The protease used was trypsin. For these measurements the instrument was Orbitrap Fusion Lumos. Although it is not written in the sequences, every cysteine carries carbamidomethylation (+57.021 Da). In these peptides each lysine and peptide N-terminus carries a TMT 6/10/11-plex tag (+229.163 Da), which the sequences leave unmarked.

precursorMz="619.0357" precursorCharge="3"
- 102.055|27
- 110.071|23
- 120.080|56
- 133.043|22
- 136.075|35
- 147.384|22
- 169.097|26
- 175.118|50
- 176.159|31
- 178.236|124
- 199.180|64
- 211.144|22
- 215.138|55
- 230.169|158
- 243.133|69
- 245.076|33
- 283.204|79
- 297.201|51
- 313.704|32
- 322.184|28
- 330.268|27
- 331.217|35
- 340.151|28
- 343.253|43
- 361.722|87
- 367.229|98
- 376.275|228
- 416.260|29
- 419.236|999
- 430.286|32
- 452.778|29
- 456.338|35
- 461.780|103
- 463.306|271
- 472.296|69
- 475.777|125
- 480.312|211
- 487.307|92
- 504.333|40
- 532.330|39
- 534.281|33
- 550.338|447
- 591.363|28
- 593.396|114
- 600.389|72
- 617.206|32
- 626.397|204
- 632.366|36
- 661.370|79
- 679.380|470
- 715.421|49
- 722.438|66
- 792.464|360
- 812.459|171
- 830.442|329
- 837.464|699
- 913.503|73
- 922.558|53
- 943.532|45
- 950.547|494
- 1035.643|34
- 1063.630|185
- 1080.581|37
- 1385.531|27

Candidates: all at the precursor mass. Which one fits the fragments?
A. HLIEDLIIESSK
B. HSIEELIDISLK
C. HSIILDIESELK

Final answer: A, HLIEDLIIESSK. Matched b and y ion counts: 16 for A, 2 for B and 2 for C.

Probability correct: 99%
Assignments: 419.24: b5²⁺, 837.46: b5, 950.55: b6, 679.38: y4, 550.34: y3, 792.46: y5, 463.31: y2, 376.28: y1, 480.31: b2, 1063.63: b7, 230.17: tag ion, 475.78: b6²⁺, 593.40: b3, 367.23: b1, 361.72: b4²⁺, 661.37: y4-H2O, 243.13: int. IE, 722.44: b4, 215.14: int. IE-CO, 922.56: a6, 297.20: b3²⁺, 532.33: y3-H2O, 1035.64: a7, 245.08: int. ED, 102.06: E immonium, 110.07: H immonium
Probable second peptide in the scan: TVGIDDLTGEPLIQR, 3+, precursor 619.35. Ions: 175.12: y1, 416.26: y3, 430.29: b2, 487.31: b3, 600.39: b4, 626.40: y5, 715.42: b5, 812.46: y7, 830.44: b6, 913.50: y8, 943.53: b7